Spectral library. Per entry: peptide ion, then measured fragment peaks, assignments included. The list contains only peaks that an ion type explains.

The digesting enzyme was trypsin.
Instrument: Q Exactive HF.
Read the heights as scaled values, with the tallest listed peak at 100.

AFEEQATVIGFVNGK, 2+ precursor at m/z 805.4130
1133.626|9 "y11"
1116.594|11 "y11-NH3"
1005.574|27 "y10"
934.533|38 "y9"
833.484|18 "y8"
734.425|44 "y7"
717.388|19 "y7-NH3"
621.334|62 "y6"
604.314|6 "y6-NH3"
564.312|10 "y5"
477.200|8 "b4"
417.245|30 "y4"
387.148|10 "EEQ internal"
369.142|19 "EEQ-H2O internal"
348.155|17 "b3"
318.178|44 "y3"
301.150|11 "y3-NH3"
277.119|23 "FE internal"
259.094|19 "EE internal"
241.082|26 "EE-H2O internal"
219.113|61 "b2"
213.160|8 "VI internal"
204.134|29 "y2"
201.124|7 "TV internal"
191.118|83 "a2"
185.165|26 "VI-CO internal"
183.114|6 "TV-H2O internal"
173.128|6 "TV-CO internal"
171.112|6 "IG internal"
147.113|34 "y1"
130.087|10 "y1-NH3"
129.103|55 "y1-H2O"
120.081|100 "immonium F"
Chance of being right: 0.99

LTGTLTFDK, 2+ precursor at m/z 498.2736
882.458|16 "y8"
864.446|4 "y8-H2O"
781.410|34 "y7"
763.397|6 "y7-H2O"
724.389|6 "y6"
623.342|7 "y5"
510.256|17 "y4"
477.234|2 "LTFD internal"
432.728|2 "y8-H2O²⁺"
409.208|13 "y3"
373.210|5 "b4"
364.153|3 "TFD internal"
355.199|6 "b4-H2O"
353.689|1 "y6-H2O²⁺"
272.161|2 "b3"
262.140|12 "y2"
260.124|3 "TGT internal"
254.150|6 "b3-H2O"
244.129|2 "y2-H2O"
242.113|2 "TGT-H2O internal"
215.139|16 "b2"
197.129|5 "b2-H2O"
187.144|35 "a2"
159.077|3 "TG internal"
147.113|8 "y1"
130.087|4 "y1-NH3"
129.103|7 "y1-H2O"
120.081|5 "immonium F"
86.097|100 "immonium L/I"
84.081|5 "immonium K-NH3"
74.061|6 "immonium T"
Chance of being right: 0.99

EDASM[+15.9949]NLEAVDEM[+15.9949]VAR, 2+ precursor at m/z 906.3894
1432.673|8 "y13-CH4SO"
1262.601|33 "y11"
1198.605|34 "y11-CH4SO"
1148.560|32 "y10"
1084.564|33 "y10-CH4SO"
1035.479|100 "y9"
1017.468|15 "y9-H2O"
971.480|87 "y9-CH4SO"
842.440|71 "y8-CH4SO"
835.398|39 "y7"
777.306|7 "b7"
771.405|25 "y7-CH4SO"
760.287|8 "b7-NH3"
759.299|22 "b7-H2O"
736.331|59 "y6"
672.331|40 "y6-CH4SO"
647.200|16 "b6-NH3"
646.217|15 "b6-H2O"
621.303|28 "y5"
557.306|26 "y5-CH4SO"
532.171|12 "b5-H2O"
492.261|9 "y4"
462.202|7 "SM[+15.9949]NL internal"
385.133|13 "b4-H2O"
349.116|16 "SM[+15.9949]N internal"
345.225|8 "y3"
316.112|7 "b3"
298.103|11 "b3-H2O"
262.086|10 "M[+15.9949]N internal"
246.156|14 "y2"
245.077|11 "b2"
235.074|10 "SM[+15.9949] internal"
228.135|4 "NL internal"
217.064|12 "SM[+15.9949]-H2O internal"
175.119|32 "y1"
158.092|10 "y1-NH3"
Chance of being right: 0.99

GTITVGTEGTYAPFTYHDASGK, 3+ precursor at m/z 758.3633
1514.695|8 "y14"
1457.669|5 "y13"
1356.625|15 "y12"
1193.560|30 "y11"
1175.547|4 "y11-H2O"
1122.523|100 "y10"
1104.513|8 "y10-H2O"
1025.469|10 "y9"
901.400|7 "y17²⁺"
892.401|3 "y17-H2O²⁺"
878.401|15 "y8"
777.353|12 "y7"
761.329|12 "PFTYHD internal"
646.299|5 "PFTYH internal"
614.290|19 "y6"
597.286|4 "y11²⁺"
596.277|3 "y6-H2O"
561.766|15 "y10²⁺"
477.232|8 "y5"
454.267|7 "b5-H2O"
373.209|11 "b4"
362.205|7 "y4"
355.198|23 "b4-H2O"
322.141|4 "GTY internal"
304.129|8 "GTY-H2O internal"
291.166|5 "y3"
288.119|5 "GTE internal"
272.161|3 "b3"
270.109|7 "GTE-H2O internal"
258.145|4 "TVG internal"
254.150|15 "b3-H2O"
240.134|4 "TVG-H2O internal"
215.139|9 "TI internal"
204.134|3 "y2"
201.124|6 "TV internal"
197.128|9 "TI-H2O internal"
187.144|5 "TI-CO internal"
183.113|3 "TV-H2O internal"
173.129|13 "TV-CO internal"
159.077|9 "b2"
Chance of being right: 0.99